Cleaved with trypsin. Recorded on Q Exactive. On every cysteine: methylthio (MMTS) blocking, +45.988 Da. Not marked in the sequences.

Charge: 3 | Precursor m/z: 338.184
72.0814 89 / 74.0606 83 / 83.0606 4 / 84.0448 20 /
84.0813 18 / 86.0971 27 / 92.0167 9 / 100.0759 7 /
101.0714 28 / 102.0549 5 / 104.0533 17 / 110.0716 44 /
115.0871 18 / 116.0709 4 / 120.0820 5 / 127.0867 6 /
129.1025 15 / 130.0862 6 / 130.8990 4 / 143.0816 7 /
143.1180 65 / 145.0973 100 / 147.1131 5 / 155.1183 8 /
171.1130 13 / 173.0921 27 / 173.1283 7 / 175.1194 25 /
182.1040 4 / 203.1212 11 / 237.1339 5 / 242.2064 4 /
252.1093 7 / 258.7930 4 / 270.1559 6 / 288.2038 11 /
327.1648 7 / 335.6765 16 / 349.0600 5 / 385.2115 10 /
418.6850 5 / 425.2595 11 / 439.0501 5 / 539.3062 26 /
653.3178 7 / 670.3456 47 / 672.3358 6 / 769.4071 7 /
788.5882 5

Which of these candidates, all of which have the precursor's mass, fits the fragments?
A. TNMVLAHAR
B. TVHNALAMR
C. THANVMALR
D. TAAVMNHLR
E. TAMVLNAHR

TAAVMNHLR (D).

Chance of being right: 99%
Assigned peaks: 175.1194 -> y(1) +R | 288.2038 -> y(2) +L | 425.2595 -> y(3) +H | 539.3062 -> y(4) +N | 270.1559 -> y(4)^2 | 670.3456 -> y(5) +M | 335.6765 -> y(5)^2 | 769.4071 -> y(6) +V | 385.2115 -> y(6)^2 | 173.0921 -> b(2) +TA | 653.3178 -> y(5)-NH3 | 327.1648 -> y(5)-NH3^2 | 74.0606 -> a(1) | 145.0973 -> a(2) | 115.0871 -> internal AA-CO | 143.0816 -> internal AA | 143.1180 -> internal AV-CO | 171.1130 -> internal AV | 252.1093 -> internal NH | 72.0814 -> immonium V | 86.0971 -> immonium L/I | 104.0533 -> immonium M | 110.0716 -> immonium H